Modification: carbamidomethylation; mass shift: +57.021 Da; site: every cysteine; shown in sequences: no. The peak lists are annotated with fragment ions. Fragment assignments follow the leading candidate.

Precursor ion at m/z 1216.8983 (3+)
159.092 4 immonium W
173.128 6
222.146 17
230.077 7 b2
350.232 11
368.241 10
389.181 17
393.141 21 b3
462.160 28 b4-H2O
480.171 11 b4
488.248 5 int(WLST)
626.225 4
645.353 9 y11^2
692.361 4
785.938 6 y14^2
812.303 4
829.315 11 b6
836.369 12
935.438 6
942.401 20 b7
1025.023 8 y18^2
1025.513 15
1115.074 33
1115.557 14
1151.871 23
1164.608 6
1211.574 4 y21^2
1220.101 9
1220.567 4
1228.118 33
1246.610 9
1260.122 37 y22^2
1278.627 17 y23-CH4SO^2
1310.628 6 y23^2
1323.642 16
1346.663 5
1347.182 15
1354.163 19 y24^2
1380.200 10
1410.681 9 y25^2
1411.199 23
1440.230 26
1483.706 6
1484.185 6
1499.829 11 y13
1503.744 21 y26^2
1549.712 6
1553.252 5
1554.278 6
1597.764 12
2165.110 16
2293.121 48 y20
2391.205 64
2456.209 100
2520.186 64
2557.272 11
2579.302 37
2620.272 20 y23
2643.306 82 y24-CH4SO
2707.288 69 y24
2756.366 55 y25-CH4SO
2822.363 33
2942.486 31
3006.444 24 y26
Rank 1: NDYSYWLSTPEPM(+15.99)PMSM(+31.99)APITGENIRPFISR (prob. 15%); or NDYSYWLSTPEPM(+15.99)PM(+31.99)SMAPITGENIRPFISR (prob. 15%); or NDYSYWLSTPEP(+15.99)MPMSM(+31.99)APITGENIRPFISR (prob. 10%)
Localization is not certain.

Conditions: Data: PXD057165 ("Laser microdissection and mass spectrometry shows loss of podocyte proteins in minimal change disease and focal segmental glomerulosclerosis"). Organism of origin: Homo sapiens. Sample details: material: kidney glomeruli (laser-microdissected, FFPE biopsy); clinical group: control (time zero kidney transplant). Proteins were subjected to digestion with trypsin. The instrument was Q Exactive.